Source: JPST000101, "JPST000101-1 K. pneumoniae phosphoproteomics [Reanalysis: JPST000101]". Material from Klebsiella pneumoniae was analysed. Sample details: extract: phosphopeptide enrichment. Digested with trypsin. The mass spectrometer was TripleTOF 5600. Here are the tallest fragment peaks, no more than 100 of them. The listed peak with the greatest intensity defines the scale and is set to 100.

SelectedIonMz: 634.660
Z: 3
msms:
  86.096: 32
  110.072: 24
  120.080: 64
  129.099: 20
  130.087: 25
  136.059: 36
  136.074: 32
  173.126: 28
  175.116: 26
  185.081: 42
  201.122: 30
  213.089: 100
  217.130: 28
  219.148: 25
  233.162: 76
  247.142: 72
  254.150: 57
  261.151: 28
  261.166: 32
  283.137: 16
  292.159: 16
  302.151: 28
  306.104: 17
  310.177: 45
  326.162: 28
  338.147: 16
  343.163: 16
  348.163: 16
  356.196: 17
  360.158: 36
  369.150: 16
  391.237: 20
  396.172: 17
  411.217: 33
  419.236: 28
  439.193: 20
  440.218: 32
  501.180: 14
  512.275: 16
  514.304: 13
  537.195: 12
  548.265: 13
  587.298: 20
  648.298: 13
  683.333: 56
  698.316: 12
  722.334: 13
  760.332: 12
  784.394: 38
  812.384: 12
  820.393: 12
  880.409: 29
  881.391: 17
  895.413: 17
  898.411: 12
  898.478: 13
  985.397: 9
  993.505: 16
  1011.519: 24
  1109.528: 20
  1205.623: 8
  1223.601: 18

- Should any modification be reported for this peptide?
  No modifications to list.

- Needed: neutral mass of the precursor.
  Neutral mass: 1900.958 Da; formula: (m/z − 1.00728) × 3.

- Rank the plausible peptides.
  ATVFIFPDLNTGNTTYK - 99%

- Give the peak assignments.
  * 310.177 = y(2)
* 411.217 = y(3)
* 512.275 = y(4)
* 683.333 = y(6)
* 784.394 = y(7)
* 898.411 = y(8)
* 1011.519 = y(9)
* 1223.601 = y(11)
* 419.236 = b(4)
* 130.087 = y(1)-NH3
* 880.409 = y(8)-H2O
* 881.391 = y(8)-NH3
* 993.505 = y(9)-H2O
* 1109.528 = y(10)-NH3
* 254.150 = b(3)-H2O
* 514.304 = b(5)-H2O
* 391.237 = a(4)
* 343.163 = internal-DLN
* 360.158 = internal-FPD
* 440.218 = internal-PDLN
* 86.096 = L/I immonium
* 120.080 = F immonium
* 136.074 = Y immonium

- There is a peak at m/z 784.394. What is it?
  The peak at m/z 784.394 comes from y(7), that is, the last 7 residues (TGNTTYK), charge 1+.

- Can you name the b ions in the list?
  b4.